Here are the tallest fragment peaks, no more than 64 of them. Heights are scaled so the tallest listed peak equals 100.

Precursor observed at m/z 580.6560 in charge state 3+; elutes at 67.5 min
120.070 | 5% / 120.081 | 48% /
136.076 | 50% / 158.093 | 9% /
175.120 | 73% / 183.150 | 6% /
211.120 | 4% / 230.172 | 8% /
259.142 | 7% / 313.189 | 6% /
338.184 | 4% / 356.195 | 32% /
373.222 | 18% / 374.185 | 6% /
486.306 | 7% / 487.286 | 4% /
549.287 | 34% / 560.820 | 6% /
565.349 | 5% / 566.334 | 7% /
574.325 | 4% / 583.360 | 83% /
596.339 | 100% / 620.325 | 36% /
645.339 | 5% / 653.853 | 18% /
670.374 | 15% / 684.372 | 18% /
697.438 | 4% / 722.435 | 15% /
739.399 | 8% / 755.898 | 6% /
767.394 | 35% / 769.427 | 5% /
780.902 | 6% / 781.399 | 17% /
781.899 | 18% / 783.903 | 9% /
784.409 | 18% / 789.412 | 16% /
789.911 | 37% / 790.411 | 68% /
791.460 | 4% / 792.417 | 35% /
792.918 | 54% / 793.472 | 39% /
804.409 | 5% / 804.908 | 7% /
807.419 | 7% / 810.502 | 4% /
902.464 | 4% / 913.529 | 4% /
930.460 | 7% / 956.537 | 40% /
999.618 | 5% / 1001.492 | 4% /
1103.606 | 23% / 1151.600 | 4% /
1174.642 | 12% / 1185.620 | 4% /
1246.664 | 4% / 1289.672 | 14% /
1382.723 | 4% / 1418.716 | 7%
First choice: (+304.21)-EDAFYARPLPTR - 99%
Modified residues: a TMTpro tag on the N-terminus
Chemical formula: C73[13C]7H123N19[15N]2O22
Calculated monoisotopic mass: 1738.9327 Da
Mass error: +7.7 ppm
Matched intensity: 65%
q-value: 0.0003
From protein: Membrane-bound acylglycerophosphatidylinositol O-acyltransferase MBOAT7 (Mboat7, Q8CHK3)
Location: 219-230
Identified fragments: 120.081 [imm(F)], 136.076 [imm(Y)], 158.093 [y1-NH3], 175.120 [y1], 259.142 [y2-NH3], 356.195 [y3-NH3], 373.222 [y3], 486.306 [y4], 487.286 [y8 2+], 549.287 [b2], 560.820 [y9 2+], 565.349 [y5-H2O], 566.334 [y5-NH3], 583.360 [y5], 596.339 [y10 2+], 620.325 [b3], 645.339 [y11-NH3 2+], 653.853 [y11 2+], 684.372 [b9 2+], 722.435 [y6-NH3], 739.399 [a4], 767.394 [b4], 793.472 [y7-NH3], 810.502 [y7], 902.464 [a5], 930.460 [b5], 956.537 [y8-NH3], 1001.492 [b6], 1103.606 [y9-NH3], 1174.642 [y10-NH3], 1289.672 [y11-NH3]

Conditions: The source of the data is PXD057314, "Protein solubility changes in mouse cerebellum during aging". This one is from Mus musculus. Experimental condition: run type: fraction series; material: cerebellum; fraction: 64. Digestion of the proteins employed trypsin. Acquisition details: instrument Orbitrap Exploris 480, fragmentation HCD.